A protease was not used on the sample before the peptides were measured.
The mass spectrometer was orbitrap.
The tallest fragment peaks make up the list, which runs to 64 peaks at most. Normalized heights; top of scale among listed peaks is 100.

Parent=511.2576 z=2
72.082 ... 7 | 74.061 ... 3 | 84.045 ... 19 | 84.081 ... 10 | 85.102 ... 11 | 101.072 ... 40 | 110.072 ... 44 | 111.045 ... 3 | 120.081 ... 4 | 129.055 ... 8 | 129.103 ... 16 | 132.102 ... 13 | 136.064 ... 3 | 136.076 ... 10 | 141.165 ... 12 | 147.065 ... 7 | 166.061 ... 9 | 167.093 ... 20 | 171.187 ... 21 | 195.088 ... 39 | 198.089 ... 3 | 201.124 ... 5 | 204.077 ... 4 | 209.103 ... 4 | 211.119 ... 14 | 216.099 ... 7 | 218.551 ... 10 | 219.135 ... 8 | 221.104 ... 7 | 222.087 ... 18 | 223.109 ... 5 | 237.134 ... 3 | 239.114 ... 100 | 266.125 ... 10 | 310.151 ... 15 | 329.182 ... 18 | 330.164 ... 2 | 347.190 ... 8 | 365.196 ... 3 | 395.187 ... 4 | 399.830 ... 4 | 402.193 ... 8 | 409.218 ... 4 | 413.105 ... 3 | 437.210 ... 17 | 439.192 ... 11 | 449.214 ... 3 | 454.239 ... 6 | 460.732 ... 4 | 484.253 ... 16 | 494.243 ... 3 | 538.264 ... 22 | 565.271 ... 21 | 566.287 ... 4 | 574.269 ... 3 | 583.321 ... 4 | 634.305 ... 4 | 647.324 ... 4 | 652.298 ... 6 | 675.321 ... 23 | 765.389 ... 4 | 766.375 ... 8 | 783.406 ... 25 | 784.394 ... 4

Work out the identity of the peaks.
{"y1": 132.102, "y2": 219.135, "y3": 347.190, "y4": 484.253, "y5": 583.321, "y7": 783.406, "y8++": 460.732, "b2": 239.114, "b3": 310.151, "b4": 439.192, "b5": 538.264, "b6": 675.321, "b7++": 402.193, "y2-H2O": 201.124, "y3-H2O": 329.182, "y3-NH3": 330.164, "y5-NH3": 566.287, "y7-H2O": 765.389, "y7-NH3": 766.375, "b2-H2O": 221.104, "a1": 74.061, "a2": 211.119, "a6": 647.324, "internal QS-H2O": 198.089, "internal HA": 209.103, "internal QS": 216.099, "internal VH": 237.134, "internal HQ": 266.125, "internal VHQ": 365.196, "V immonium": 72.082, "E-H2O immonium": 84.045, "Q immonium": 101.072, "H immonium": 110.072}

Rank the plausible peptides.
* THAEVHQSL (prob. 0.99)

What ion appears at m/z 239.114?
That peak, m/z 239.114, is b2: the first 2 residues (TH), charge 1+.

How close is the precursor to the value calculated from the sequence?
The calculated value is m/z 511.2567, and the resulting error is +1.8 ppm.

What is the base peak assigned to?
That peak, m/z 239.114, is b2: the first 2 residues (TH), charge 1+.